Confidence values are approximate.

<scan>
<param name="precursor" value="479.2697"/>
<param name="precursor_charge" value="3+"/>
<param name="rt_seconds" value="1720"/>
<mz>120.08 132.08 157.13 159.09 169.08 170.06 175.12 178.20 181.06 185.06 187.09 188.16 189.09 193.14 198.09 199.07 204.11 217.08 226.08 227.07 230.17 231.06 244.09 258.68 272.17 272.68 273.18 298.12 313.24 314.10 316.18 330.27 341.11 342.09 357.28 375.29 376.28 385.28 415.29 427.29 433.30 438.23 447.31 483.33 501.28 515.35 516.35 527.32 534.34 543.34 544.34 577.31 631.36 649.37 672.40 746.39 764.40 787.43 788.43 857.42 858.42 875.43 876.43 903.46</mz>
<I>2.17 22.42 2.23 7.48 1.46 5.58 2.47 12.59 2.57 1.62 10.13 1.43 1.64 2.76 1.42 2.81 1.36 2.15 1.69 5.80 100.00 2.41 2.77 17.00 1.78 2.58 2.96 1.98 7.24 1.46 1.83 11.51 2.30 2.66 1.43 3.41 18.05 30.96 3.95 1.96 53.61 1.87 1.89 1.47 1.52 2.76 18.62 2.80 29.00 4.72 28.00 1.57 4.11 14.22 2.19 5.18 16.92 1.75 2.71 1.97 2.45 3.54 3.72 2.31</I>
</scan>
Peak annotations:
376.28 → y_1
433.30 → y_2
534.34 → y_3
649.37 → y_4
764.40 → y_5
544.34 → b_2
272.68 → b_2++
672.40 → b_3
787.43 → b_4
415.29 → y_2-H2O
631.36 → y_4-H2O
316.18 → y_4-H2O++
746.39 → y_5-H2O
875.43 → y_6-NH3
527.32 → b_2-NH3
330.27 → a_1
516.35 → a_2
189.09 → DT-CO internal
199.07 → DT-H2O internal
217.08 → DT internal
231.06 → DD internal
244.09 → QD internal
159.09 → imm W
230.17 → whole tag
876.43 → y_6-NH3 M+1
Proposed peptides:
  K(+229.16)WQDDTGK(+229.16)	moderate
  (+229.16)-KWQDDTGK(+229.16)	very low
Measured neutral mass: 1434.787 Da

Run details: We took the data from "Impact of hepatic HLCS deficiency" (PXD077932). The sample is from Mus musculus. Experimental condition: run type: fraction series; material: liver; genotype: Hlcs floxed; time: 24 h fasted; tmt mix: eGFP-injected control and iCre-injected Hlcs liver knockout; fraction: 13. The digesting enzyme was trypsin. Spectra were recorded on Orbitrap Fusion Lumos using HCD fragmentation.